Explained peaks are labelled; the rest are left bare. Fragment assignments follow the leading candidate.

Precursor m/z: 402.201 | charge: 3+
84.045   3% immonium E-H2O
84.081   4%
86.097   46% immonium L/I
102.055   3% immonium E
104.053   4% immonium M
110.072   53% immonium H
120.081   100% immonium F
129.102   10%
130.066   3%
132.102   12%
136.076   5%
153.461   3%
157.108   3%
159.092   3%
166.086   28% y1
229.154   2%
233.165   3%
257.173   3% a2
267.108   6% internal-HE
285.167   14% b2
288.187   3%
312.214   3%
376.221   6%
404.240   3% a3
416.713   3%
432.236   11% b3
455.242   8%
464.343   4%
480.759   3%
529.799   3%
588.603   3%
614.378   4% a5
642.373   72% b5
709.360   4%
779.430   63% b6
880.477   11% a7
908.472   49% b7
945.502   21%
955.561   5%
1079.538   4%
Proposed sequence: RQFPLHEMF [secure, 99%]
PTMs: none
Calculated monoisotopic mass: 1203.5859 Da
Explained intensity: 80%
Cleavages seen: 6 of 8
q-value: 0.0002
From protein: Carabin (TBC1D10C, Q8IV04)
Observed mass: 1203.581 Da
Order not fixed by the main ion series: R1-Q2, P4-L5

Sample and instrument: The sample was prepared from Homo sapiens. Sample details: material: ovarian tumor tissue; clinical group: high-grade serous ovarian carcinoma; extract: MHC class I immunoprecipitated peptides (W6/32). The experiment did not involve protease digestion of the sample. Instrument used: Q Exactive HF.